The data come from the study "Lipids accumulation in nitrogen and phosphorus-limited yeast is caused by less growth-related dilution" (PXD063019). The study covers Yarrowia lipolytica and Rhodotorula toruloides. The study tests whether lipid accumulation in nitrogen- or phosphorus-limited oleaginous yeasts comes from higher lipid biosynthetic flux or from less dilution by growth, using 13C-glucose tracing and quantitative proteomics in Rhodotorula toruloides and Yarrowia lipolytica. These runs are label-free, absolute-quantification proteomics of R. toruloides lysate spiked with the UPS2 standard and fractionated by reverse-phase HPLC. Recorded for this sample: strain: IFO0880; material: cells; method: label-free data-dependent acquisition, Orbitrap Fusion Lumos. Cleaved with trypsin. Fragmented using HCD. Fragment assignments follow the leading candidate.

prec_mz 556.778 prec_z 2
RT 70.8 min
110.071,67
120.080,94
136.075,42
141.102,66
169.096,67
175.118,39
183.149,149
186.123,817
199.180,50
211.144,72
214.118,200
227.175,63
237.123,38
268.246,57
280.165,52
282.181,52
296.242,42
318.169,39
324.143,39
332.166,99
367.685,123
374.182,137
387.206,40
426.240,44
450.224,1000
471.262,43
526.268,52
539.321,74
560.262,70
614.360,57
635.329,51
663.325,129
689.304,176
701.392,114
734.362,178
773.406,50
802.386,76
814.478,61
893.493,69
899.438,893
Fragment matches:
ion	m/z
H immonium	110.071
F immonium	120.080
int(PI-CO)	183.149
a2	186.123
int(PI)	211.144
b2	214.118
y2	237.123
int(WH)	324.143
y3	374.182
y7++	450.224
int(PIEW)	526.268
y4	560.262
int(PIEWH)	663.325
y5	689.304
int(PIEWHA)	734.362
y6	802.386
y7	899.438
Candidate peptides:
- NVPIEWHAF | almost certain, 99%
Modifications: none | Chemical formula: C54H73N13O13 | Matched intensity: 75% | Backbone bonds with an ion: 6 of 8 | Precursor neutral mass: 1111.541 Da | Peptide ends: one end was not made by the enzyme | Order taken from the database: N1-V2, A8-F9